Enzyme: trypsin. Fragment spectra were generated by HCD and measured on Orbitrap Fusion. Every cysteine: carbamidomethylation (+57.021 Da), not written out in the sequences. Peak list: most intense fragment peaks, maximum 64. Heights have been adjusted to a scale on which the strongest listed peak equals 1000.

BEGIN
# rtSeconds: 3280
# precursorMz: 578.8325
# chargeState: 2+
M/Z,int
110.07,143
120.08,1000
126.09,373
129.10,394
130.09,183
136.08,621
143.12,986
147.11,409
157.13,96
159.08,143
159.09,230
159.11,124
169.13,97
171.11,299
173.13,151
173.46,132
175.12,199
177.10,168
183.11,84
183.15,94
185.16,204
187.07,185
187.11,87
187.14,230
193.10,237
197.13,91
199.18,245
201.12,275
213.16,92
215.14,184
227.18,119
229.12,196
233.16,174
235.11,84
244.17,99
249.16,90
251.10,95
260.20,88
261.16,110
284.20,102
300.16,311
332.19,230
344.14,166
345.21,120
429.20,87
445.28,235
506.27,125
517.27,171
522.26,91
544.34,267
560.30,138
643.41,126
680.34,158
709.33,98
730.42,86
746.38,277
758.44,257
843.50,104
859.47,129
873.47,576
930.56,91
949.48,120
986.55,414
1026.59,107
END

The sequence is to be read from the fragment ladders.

The uncharged mass of the precursor at m/z 578.8325 (2+) is 1155.650 Da.

y series (read from the C-terminus; start 19.018, water plus a proton):
y1 147.11: +128.09 = K
y3 332.19: +185.08 = a mass that would fit A + N, or G + Q
y4 445.28: +113.09 = L/I
y5 544.34: +99.06 = V
y6 643.41: +99.07 = V
y7 758.44: +115.03 = D
y8 873.47: +115.03 = D
y9 986.55: +113.08 = L/I
Gap from the last y ion to MH+: 170.11 = a mass that would fit A + V, or G + L/I

b series | from N-terminus | start H+ (1.007):
b2 171.11: +170.10 = a mass that would fit A + V, or G + L/I
b3 284.20: +113.09 = L/I

Together the steps give [gap 170.10]LDDVVL[gap 185.08]K, with each open stretch written as its mass. Any L could be I.

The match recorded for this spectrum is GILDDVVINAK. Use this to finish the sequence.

GI weighs 170.106, for the gap of 170.10.
NA weighs 185.080, for the gap of 185.08.
The whole peptide comes to 1155.650 Da, against 1155.650 measured.

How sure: 99%
Peaks accounted for:
- 143.12: a2
- 873.47: y8
- 986.55: y9
- 147.11: y1
- 129.10: y1-18
- 171.11: b2
- 201.12: y2-17
- 544.34: y5
- 758.44: y7
- 445.28: y4
- 332.19: y3
- 130.09: y1-17
- 344.14: int LDD
- 643.41: y6
- 284.20: b3
- 429.20: int DDVV
Likely co-fragmented peptide: DALLWAVENK, 2+, precursor 579.81. Ions: b2 187.07, y2 261.16, b3 300.16, y5 560.30, y6 746.38, y7 859.47